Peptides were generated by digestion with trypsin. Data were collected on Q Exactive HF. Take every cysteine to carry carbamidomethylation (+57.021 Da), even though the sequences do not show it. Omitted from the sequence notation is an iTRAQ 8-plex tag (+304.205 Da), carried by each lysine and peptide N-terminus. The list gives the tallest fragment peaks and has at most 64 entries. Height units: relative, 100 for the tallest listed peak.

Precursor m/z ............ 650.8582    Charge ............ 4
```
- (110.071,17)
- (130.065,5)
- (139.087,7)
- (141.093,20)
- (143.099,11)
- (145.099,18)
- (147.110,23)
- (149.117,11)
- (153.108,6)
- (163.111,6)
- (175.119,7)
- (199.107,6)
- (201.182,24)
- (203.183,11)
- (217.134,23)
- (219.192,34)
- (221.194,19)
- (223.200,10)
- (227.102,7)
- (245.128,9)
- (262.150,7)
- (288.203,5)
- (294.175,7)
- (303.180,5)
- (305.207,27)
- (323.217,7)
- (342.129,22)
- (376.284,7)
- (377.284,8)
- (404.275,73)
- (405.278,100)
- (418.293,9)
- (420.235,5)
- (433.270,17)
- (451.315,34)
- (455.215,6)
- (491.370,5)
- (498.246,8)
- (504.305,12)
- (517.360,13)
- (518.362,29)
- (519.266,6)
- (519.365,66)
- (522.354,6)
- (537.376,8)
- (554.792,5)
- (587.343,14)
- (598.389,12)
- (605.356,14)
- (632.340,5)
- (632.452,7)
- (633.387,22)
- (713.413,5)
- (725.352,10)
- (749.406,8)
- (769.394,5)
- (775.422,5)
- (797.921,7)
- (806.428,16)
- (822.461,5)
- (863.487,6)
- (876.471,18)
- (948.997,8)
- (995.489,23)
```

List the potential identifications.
{"QATVGDINTERPGMLDFK": "high, 99%"}

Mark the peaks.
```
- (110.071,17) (unassigned)
- (130.065,5) (unassigned)
- (139.087,7) (unassigned)
- (141.093,20) (unassigned)
- (143.099,11) (unassigned)
- (145.099,18) (unassigned)
- (147.110,23) (unassigned)
- (149.117,11) (unassigned)
- (153.108,6) (unassigned)
- (163.111,6) (unassigned)
- (175.119,7) (unassigned)
- (199.107,6) (unassigned)
- (201.182,24) (unassigned)
- (203.183,11) (unassigned)
- (217.134,23) (unassigned)
- (219.192,34) (unassigned)
- (221.194,19) (unassigned)
- (223.200,10) (unassigned)
- (227.102,7) (unassigned)
- (245.128,9) (unassigned)
- (262.150,7) (unassigned)
- (288.203,5) (unassigned)
- (294.175,7) (unassigned)
- (303.180,5) (unassigned)
- (305.207,27) (unassigned)
- (323.217,7) (unassigned)
- (342.129,22) (unassigned)
- (376.284,7) (unassigned)
- (377.284,8) (unassigned)
- (404.275,73) (unassigned)
- (405.278,100) (a(1))
- (418.293,9) (unassigned)
- (420.235,5) (unassigned)
- (433.270,17) (b(1))
- (451.315,34) (y(1))
- (455.215,6) (unassigned)
- (491.370,5) (unassigned)
- (498.246,8) (unassigned)
- (504.305,12) (b(2))
- (517.360,13) (unassigned)
- (518.362,29) (unassigned)
- (519.266,6) (unassigned)
- (519.365,66) (unassigned)
- (522.354,6) (unassigned)
- (537.376,8) (unassigned)
- (554.792,5) (unassigned)
- (587.343,14) (b(3)-18)
- (598.389,12) (y(2))
- (605.356,14) (b(3))
- (632.340,5) (unassigned)
- (632.452,7) (unassigned)
- (633.387,22) (unassigned)
- (713.413,5) (y(3))
- (725.352,10) (unassigned)
- (749.406,8) (y(10)^2)
- (769.394,5) (unassigned)
- (775.422,5) (unassigned)
- (797.921,7) (y(11)-17^2)
- (806.428,16) (y(11)^2)
- (822.461,5) (unassigned)
- (863.487,6) (unassigned)
- (876.471,18) (b(6))
- (948.997,8) (y(14)^2)
- (995.489,23) (unassigned)
```